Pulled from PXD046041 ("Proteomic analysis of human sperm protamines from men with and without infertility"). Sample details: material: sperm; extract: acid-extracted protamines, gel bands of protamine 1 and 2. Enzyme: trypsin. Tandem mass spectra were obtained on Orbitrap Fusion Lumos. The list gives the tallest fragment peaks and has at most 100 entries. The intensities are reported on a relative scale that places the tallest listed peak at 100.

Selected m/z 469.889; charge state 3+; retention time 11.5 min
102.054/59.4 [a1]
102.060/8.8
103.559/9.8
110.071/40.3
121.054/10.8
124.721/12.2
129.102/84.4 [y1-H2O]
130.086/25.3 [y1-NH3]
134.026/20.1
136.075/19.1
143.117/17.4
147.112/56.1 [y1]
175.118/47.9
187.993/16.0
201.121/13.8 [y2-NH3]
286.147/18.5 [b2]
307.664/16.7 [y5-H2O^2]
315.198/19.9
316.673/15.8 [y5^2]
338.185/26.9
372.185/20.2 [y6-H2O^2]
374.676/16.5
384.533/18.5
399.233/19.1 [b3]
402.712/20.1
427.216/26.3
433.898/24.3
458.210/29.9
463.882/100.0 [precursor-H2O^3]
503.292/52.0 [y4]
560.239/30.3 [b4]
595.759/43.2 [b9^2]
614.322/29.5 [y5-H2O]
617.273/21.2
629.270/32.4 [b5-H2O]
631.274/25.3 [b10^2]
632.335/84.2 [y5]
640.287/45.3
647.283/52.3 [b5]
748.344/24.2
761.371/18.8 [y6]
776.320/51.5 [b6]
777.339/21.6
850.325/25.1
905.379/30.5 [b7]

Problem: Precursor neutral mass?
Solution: Evaluating 3 × (m/z − 1.00728) gives 1406.645 Da.

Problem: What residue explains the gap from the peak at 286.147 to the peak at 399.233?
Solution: Gap: 113.086 | Match: leucine or isoleucine (L/I) | Residue mass: 113.084

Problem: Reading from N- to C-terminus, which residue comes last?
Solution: Lysine (K).

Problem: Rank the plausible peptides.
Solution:
1. ERIC[Carboxymethyl]SEEERAK (prob. 99%)

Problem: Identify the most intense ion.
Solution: m/z 463.882 represents precursor-H2O^3, namely the whole peptide after loss of water.

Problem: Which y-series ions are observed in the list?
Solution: y1, y4, y5 and y6.